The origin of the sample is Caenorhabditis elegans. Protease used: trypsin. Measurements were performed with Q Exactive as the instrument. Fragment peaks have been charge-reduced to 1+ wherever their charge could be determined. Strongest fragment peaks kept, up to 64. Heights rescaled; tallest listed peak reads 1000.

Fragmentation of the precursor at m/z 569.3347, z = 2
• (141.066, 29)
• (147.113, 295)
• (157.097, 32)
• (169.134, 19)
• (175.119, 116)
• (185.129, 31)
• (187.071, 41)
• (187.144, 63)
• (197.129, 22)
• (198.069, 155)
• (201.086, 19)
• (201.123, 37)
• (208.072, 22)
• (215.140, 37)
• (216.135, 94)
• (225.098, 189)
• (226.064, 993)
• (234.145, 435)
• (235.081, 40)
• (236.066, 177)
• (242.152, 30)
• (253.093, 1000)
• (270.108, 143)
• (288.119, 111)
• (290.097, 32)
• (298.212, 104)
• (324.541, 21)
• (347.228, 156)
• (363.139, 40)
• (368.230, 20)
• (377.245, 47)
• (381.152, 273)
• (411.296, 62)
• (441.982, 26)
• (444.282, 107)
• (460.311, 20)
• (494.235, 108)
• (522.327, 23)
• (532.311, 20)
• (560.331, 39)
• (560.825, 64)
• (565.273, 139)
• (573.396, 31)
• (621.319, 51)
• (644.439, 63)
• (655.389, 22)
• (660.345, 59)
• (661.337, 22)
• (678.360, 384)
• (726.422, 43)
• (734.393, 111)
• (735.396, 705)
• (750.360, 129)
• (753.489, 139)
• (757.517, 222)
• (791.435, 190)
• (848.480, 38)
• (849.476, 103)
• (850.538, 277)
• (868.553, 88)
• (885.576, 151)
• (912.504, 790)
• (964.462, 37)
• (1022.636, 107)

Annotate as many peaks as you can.
m/z 147.11: y1 +K
m/z 234.15: y2 +S
m/z 347.23: y3 +L
m/z 460.31: y4 +L
m/z 573.40: y5 +L
m/z 644.44: y6 +A
m/z 757.52: y7 +L
m/z 885.58: y8 +Q
m/z 1022.64: y9 +H
m/z 253.09: b2 +DH
m/z 381.15: b3 +Q
m/z 494.24: b4 +L
m/z 565.27: b5 +A
m/z 678.36: b6 +L
m/z 791.44: b7 +L
m/z 216.14: y2-H2O
m/z 868.55: y8-NH3
m/z 235.08: b2-H2O
m/z 363.14: b3-H2O
m/z 660.35: b6-H2O
m/z 661.34: b6-NH3
m/z 225.10: a2
m/z 560.33: parent-H2O++
m/z 560.83: parent-NH3++
m/z 185.13: int LA
m/z 201.12: int LS
m/z 242.15: int QL
m/z 298.21: int LAL
m/z 411.30: int LALL

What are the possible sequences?
DHQLALLLSK (0.99)

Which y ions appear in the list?
y1, y2, y3, y4, y5, y6, y7, y8 and y9.

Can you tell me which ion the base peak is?
Peak at m/z 253.093, assigned b2: the first 2 residues (DH), charge 1+.

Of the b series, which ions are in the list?
b2, b3, b4, b5, b6 and b7.